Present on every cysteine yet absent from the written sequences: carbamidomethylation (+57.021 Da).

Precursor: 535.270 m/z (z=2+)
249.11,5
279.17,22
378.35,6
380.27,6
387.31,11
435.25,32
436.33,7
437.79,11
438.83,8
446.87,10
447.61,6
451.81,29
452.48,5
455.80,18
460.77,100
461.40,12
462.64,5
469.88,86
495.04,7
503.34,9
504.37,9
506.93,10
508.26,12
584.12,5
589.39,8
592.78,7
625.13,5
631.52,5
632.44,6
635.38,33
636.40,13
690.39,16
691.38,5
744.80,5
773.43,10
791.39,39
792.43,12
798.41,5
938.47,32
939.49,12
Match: DRYPGTTFI
Est. probability: 99%
Monoisotopic mass: 1068.5240 Da | Bonds covered: 6 of 8 | Order not fixed by the main ion series: D1-R2, P4-G5
Assigned peaks: y2 (279.17), y3 (380.27), b3 (435.25), b3+i (436.33), b8²⁺ (469.88), b5 (589.39), y6 (635.38), y6+i (636.40), b6 (690.39), b6+i (691.38), b7-H2O (773.43), b7 (791.39), b7+i (792.43), y7 (798.41), b8 (938.47), b8+i (939.49)

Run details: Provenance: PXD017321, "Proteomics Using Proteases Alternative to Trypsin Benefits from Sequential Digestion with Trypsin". The material is from Schizosaccharomyces pombe OY26. Sample details: strain: oy26; material: whole cell lysate; extract: in-gel digest with AspN. Digest: Asp-N. The fragmentation method was CID, and the measurements were made on LTQ Orbitrap Elite. Low-resolution MS/MS; allow 0.5 m/z on fragment masses.